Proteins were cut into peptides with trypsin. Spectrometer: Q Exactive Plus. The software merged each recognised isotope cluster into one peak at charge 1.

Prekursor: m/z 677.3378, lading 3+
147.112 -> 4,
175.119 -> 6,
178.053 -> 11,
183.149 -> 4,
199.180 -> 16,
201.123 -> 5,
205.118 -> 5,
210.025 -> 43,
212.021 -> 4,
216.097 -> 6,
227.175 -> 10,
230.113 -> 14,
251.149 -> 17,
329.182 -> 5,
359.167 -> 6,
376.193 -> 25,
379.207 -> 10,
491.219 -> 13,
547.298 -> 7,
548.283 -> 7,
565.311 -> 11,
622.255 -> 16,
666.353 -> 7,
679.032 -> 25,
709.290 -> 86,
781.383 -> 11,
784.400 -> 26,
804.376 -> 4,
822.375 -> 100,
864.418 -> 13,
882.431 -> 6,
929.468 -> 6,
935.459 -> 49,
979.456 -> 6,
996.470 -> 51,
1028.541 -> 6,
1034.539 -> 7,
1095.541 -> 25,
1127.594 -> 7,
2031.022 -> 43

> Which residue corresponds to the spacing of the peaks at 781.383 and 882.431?
Observed difference: 101.048. Matching residue: threonine (T). Residue mass: 101.048.

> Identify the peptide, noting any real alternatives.
IHQSVTDTNVILSMDNSR
Confidence in the match: 99%
Also possible: -

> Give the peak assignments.
y1 (175.119) | int. IL-CO (199.180) | int. VT (201.123) | int. QS (216.097) | int. IL (227.175) | b2 (251.149) | y3-NH3 (359.167) | y3 (376.193) | b3 (379.207) | y4 (491.219) | b5-H2O (547.298) | b5 (565.311) | y5 (622.255) | b6 (666.353) | y6 (709.290) | b7 (781.383) | y7 (822.375) | b8-H2O (864.418) | b8 (882.431) | y8 (935.459) | b9 (996.470) | b10 (1095.541)

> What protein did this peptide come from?
Keratin, type II cytoskeletal 2 epidermal (KRT2, P35908), residues 324 to 341.

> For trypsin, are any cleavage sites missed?
None were missed.

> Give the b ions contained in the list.
b2, b3, b5, b6, b7, b8, b9 and b10.